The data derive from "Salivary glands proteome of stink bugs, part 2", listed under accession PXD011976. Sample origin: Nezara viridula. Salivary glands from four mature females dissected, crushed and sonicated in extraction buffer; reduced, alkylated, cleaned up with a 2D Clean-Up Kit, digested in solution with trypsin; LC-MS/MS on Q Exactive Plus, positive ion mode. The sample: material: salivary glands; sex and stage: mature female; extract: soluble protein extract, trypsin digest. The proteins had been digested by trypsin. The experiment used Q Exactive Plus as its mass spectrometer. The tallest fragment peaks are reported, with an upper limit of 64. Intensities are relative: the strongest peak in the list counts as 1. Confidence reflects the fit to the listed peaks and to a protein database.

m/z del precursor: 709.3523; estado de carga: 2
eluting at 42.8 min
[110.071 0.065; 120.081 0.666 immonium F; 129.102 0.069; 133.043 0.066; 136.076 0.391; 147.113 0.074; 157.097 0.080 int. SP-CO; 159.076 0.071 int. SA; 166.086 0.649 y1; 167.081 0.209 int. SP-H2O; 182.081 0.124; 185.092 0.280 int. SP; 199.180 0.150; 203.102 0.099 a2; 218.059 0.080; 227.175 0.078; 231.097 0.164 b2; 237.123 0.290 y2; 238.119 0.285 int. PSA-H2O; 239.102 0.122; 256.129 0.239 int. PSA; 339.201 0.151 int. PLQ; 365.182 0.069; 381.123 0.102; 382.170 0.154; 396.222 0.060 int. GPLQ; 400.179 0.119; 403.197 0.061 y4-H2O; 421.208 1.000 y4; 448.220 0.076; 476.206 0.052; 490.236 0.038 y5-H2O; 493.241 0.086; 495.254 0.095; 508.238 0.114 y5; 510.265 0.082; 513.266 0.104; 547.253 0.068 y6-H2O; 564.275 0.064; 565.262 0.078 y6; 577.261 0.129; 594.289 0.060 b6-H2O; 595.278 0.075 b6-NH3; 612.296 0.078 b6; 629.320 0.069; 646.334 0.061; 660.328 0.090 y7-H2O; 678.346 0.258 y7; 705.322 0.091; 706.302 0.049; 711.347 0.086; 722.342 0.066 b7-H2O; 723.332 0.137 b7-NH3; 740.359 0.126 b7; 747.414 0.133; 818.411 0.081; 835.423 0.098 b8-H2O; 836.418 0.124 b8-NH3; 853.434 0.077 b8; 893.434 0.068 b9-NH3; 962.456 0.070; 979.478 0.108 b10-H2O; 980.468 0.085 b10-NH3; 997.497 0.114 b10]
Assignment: TENGPLQLGSPSAF, probability 99%
Mods: none; Chemical formula: C62H96N16O22; Calculated monoisotopic mass: 1416.6885 Da; Explained intensity: 67%; Cleavages seen: 8 of 13; Stretches of unproven order: T1-E2, N3-L6, P11-S12